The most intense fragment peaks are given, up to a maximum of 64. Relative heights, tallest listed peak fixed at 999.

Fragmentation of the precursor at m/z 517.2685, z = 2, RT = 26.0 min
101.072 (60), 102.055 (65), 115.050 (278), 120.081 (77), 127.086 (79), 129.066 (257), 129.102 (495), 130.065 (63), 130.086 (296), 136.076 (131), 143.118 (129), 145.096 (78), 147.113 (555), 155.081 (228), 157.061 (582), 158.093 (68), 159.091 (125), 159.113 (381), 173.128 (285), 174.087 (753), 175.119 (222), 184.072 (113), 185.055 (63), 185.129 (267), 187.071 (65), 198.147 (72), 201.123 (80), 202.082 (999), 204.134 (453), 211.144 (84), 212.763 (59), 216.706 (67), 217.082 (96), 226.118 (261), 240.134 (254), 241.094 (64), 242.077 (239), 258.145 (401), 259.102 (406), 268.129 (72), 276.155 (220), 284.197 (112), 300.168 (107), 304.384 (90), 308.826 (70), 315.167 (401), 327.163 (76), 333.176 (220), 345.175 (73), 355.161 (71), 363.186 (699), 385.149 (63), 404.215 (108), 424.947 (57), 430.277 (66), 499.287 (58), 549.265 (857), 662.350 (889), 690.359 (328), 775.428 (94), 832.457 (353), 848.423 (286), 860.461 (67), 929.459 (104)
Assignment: NSGIIWSEK (very strong)
PTMs: none | Formula: C46H72N12O15 | Calculated monoisotopic mass: 1032.5240 Da | Error: -1.5 ppm | Backbone bonds with an ion: 7 of 8 | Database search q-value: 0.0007 | Observed mass: 1032.522 Da
Peak assignments:
147.11: y1 +K
276.16: y2 +E
363.19: y3 +S
549.27: y4 +W
662.35: y5 +I
775.43: y6 +I
832.46: y7 +G
202.08: b2 +NS
259.10: b3 +G
129.10: y1-H2O
130.09: y1-NH3
258.15: y2-H2O
345.18: y3-H2O
184.07: b2-H2O
185.06: b2-NH3
241.09: b3-H2O
242.08: b3-NH3
355.16: b4-NH3
174.09: a2
217.08: internal SE
284.20: internal GII
300.17: internal IW
102.06: imm(E)
159.09: imm(W)

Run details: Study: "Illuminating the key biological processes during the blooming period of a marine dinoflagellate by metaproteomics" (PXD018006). Sample: Prorocentrum donghaiense. Sample details: material: cells (field phytoplankton); setting: coastal sea, dinoflagellate bloom area; extract: tryptic peptides, high-pH reversed-phase fraction. Peptides were produced with trypsin as the protease. Peptides were fragmented with HCD and the spectra were recorded on Q Exactive HF.